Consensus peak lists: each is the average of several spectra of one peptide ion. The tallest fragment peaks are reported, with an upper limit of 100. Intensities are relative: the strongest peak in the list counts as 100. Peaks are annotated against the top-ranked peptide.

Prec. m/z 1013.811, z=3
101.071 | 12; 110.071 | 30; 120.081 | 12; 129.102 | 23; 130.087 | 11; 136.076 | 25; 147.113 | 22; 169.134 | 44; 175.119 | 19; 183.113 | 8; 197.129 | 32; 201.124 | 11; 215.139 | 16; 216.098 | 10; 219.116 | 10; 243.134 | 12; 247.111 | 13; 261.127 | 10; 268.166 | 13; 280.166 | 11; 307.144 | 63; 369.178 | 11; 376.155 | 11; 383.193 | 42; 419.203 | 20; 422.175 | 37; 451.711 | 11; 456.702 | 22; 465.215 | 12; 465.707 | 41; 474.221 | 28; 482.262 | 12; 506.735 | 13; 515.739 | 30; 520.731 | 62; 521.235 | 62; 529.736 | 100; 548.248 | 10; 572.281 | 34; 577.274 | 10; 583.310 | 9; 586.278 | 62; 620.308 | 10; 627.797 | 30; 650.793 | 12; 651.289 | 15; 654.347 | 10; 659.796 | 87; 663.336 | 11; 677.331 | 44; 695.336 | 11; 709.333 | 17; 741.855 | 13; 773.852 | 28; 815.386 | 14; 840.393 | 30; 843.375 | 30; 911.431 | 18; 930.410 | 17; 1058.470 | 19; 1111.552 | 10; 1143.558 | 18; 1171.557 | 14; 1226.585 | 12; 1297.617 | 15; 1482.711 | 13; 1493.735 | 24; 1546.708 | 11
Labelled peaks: y1 147.113, y2 307.144, y3 422.175, y4 521.235, y4++ 261.127, y5 620.308, y6 677.331, y7 840.393, y8 911.431, y10 1111.552, y11 1226.585, y12 1297.617, y14 1493.735, b3 419.203, b4 548.248, b7 843.375, b8 930.410, b8++ 465.707, b9 1058.470, b9++ 529.736, b10 1171.557, b10++ 586.278, b11++ 659.796, b12++ 709.333, b13 1546.708, b13++ 773.852, y1-H2O 129.102, y1-NH3 130.087, b8-H2O++ 456.702, b9-H2O++ 520.731, b10-H2O++ 577.274, b11-H2O++ 650.793, b11-NH3++ 651.289, b13-CH4SO 1482.711, a7 815.386, a10 1143.558, internal PV-CO 169.134, internal VT-H2O 183.113, internal PV 197.129, internal VT 201.124, internal SQ 216.098, internal M[Oxidation]V-CO 219.116, internal M[Oxidation]V 247.111, internal PVA 268.166, internal M[Oxidation]VE 376.155, internal PVAD 383.193, internal PVADV 482.262, internal PVADVT 583.310, imm. Q 101.071, imm. H 110.071, imm. F 120.081, imm. Y 136.076
Best candidate: RFDETGHSQIM[Oxidation]VEPVADVTAYGVVDC[Carbamidomethyl]K
Certainty: firm
Mods: oxidation on M11 and carbamidomethylation on C26; Molecular formula: C130H203N35O45S2; Monoisotopic mass: 3038.4114 Da

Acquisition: This one is from Escherichia coli. Dissociation method: HCD.